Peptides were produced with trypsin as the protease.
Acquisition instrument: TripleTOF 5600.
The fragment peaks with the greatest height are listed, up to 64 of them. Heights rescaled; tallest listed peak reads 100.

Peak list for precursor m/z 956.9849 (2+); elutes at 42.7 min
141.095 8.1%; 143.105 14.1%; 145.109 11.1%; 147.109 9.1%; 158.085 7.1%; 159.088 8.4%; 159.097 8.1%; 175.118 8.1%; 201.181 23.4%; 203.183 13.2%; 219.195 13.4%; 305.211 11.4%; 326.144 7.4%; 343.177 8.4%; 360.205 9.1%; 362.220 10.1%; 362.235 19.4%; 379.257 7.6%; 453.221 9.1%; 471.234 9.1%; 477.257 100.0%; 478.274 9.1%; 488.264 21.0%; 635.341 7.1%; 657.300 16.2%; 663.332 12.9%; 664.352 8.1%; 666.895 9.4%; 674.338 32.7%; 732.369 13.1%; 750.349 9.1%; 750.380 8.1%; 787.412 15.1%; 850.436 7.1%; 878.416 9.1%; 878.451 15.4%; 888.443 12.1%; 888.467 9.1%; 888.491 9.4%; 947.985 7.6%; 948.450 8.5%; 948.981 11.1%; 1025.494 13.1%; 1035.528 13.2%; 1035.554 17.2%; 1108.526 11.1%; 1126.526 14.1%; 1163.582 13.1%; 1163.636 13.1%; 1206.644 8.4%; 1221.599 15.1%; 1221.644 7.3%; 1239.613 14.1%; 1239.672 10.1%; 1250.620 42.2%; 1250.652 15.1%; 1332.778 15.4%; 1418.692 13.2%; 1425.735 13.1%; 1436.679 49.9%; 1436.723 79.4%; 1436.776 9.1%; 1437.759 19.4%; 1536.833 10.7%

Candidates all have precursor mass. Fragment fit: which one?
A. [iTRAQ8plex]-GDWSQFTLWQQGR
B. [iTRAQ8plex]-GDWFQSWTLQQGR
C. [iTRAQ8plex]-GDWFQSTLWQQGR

A: [iTRAQ8plex]-GDWSQFTLWQQGR. Matches among the b and y ions: 19 for A, 11 for B and 15 for C.

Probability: 99%
Fragment ions: {"175.12": "y1", "305.21": "tag ion", "343.18": "y3-NH3", "360.21": "y3", "362.24": "b1", "471.23": "y4-NH3", "477.26": "b2", "488.26": "y4", "635.34": "a3", "657.30": "y5-NH3", "663.33": "b3", "674.34": "y5", "732.37": "b4-H2O", "750.38": "b4", "787.41": "y6", "850.44": "a5", "878.42": "b5", "888.47": "y7", "947.99": "precursor-H2O++", "948.45": "precursor-NH3++", "1025.49": "b6", "1035.53": "y8", "1108.53": "b7-H2O", "1126.53": "b7", "1163.58": "y9", "1221.60": "b8-H2O", "1239.61": "b8", "1250.62": "y10", "1418.69": "y11-H2O", "1425.74": "b9", "1436.72": "y11"}